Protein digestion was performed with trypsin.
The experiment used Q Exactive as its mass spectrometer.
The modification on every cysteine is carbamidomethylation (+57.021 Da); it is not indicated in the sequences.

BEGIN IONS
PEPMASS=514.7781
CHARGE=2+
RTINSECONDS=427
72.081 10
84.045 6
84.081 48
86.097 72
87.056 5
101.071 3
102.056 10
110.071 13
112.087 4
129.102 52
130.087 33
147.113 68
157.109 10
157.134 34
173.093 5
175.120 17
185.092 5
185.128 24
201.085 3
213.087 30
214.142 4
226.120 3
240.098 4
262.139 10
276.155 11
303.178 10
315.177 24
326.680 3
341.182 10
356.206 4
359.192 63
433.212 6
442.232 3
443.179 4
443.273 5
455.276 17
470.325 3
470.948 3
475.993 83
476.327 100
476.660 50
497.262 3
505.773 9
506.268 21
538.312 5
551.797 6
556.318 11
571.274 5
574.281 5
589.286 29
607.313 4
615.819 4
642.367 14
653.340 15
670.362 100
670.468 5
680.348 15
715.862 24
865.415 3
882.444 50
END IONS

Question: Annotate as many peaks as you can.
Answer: 72.081 imm(V), 84.045 imm(Q-NH3), 84.081 imm(K-NH3), 87.056 imm(N), 101.071 imm(Q), 112.087 imm(R-NH3), 129.102 y1-H2O, 130.087 y1-NH3, 147.113 y1, 262.139 y2, 326.680 b6-H2O++, 341.182 y3-H2O, 356.206 b3, 359.192 y3, 433.212 b8-NH3++, 455.276 b4, 505.773 precursor-H2O++, 506.268 precursor-NH3++, 538.312 b5-H2O, 556.318 b5, 574.281 y5, 642.367 a6, 653.340 b6-NH3, 670.362 b6, 865.415 b8-NH3, 882.444 b8

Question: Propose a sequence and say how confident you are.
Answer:
- RQAVTNPDK, probability 0.99

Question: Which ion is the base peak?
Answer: m/z 670.362: b6, the first 6 residues (RQAVTN), charge 1+.

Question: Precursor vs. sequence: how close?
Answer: Expected m/z 514.7778; deviation +0.6 ppm.

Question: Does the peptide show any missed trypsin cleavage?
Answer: The number of missed sites is 1: after R1.

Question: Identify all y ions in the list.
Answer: y1, y2, y3 and y5.